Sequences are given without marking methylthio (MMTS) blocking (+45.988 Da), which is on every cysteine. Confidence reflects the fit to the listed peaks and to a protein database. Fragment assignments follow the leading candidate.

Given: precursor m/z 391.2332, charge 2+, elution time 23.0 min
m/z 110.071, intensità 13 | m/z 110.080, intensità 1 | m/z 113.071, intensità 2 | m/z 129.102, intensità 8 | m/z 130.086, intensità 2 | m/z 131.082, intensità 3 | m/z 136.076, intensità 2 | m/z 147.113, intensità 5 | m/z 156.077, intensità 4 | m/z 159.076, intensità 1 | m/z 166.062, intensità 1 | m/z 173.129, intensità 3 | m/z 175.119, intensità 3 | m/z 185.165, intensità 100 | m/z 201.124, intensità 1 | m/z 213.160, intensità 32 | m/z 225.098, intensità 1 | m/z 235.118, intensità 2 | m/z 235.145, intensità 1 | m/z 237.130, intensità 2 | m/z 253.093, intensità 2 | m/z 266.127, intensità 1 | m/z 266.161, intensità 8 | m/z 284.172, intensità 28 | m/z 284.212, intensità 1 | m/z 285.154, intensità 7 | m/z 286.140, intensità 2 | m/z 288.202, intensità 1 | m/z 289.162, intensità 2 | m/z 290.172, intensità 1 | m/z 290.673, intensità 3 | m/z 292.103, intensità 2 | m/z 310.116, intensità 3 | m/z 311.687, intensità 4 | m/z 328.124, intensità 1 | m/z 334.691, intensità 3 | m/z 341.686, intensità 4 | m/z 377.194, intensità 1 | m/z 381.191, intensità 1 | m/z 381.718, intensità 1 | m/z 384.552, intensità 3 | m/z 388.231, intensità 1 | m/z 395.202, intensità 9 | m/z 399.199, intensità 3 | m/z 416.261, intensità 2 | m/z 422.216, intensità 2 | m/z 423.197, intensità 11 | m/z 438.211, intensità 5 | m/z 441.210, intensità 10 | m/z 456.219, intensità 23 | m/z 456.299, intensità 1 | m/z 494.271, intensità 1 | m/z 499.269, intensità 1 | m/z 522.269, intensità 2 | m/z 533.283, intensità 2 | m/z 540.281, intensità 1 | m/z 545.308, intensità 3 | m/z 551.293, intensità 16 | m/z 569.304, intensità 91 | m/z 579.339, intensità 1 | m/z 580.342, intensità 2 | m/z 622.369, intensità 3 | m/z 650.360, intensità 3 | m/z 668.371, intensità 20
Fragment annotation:
147.113,y1
284.172,y2
399.199,y3
456.219,y4
569.304,y5
285.154,y5²⁺
668.371,y6
334.691,y6²⁺
213.160,b2
129.102,y1-H2O
130.086,y1-NH3
266.161,y2-H2O
381.191,y3-H2O
438.211,y4-H2O
551.293,y5-H2O
650.360,y6-H2O
185.165,a2
225.098,int. DH-CO
253.093,int. DH
286.140,int. IGD
310.116,int. GDH
423.197,int. IGDH
110.071,imm(H)
Putative peptide: LVIGDHK
How sure: almost certain, 99%
Alternatives: none in contention
Molecular formula: C35H60N10O10 | Bonds covered: 6 of 6 | Precursor neutral mass: 780.452 Da | Residues whose order the peaks leave open: none

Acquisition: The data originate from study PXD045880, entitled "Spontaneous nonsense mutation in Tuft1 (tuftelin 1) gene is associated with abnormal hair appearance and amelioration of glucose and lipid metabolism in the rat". The biological source of the sample is Rattus norvegicus. The sample: strain: BXH6 recombinant inbred; material: liver; genotype: Tuft1 nonsense mutant. Protein digestion was performed with trypsin. Peptides were fragmented with HCD and the spectra were recorded on Orbitrap Exploris 480.